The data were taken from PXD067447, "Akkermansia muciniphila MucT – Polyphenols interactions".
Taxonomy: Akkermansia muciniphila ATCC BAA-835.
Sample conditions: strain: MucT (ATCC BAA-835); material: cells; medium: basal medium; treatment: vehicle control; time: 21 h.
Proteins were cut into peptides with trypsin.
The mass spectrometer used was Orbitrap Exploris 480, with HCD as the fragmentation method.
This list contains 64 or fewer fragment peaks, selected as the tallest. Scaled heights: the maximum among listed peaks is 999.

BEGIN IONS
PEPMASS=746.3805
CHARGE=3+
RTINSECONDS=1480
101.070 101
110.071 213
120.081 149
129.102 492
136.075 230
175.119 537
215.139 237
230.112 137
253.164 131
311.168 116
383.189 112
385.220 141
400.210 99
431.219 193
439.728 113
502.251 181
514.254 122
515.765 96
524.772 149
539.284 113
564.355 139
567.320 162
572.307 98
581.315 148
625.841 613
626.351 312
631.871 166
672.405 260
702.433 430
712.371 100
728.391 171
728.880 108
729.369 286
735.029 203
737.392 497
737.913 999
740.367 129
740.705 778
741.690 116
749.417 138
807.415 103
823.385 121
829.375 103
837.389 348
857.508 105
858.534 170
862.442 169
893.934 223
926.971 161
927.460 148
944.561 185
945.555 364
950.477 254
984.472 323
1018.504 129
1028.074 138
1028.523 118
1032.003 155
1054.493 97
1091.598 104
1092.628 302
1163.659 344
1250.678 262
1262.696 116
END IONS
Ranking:
1. IRDEAHRFANGYNELLYR: 0.90
PTMs: none; Molecular formula: C99H149N31O29; Theoretical neutral mass: 2236.1137 Da; Precursor error: +2.6 ppm; Protein: Excinuclease ABC C subunit domain protein (Amuc_1237, B2URH7); Species: Akkermansia muciniphila; Precursor neutral mass: 2236.120 Da; Order not shown by the fragments: I1-R2, A5-R7, F8-E14
Annotation: {"110.071": "H immonium", "120.081": "F immonium", "136.075": "Y immonium", "175.119": "y1", "253.164": "b2-NH3", "385.220": "b3", "431.219": "b7-NH3^2", "439.728": "b7^2", "514.254": "b4", "564.355": "y4", "740.367": "p-H2O^3", "740.705": "p-NH3^3", "837.389": "b14^2", "862.442": "y14^2", "893.934": "b15^2", "926.971": "y15^2", "950.477": "b16^2", "984.472": "y16^2", "1032.003": "b17^2"}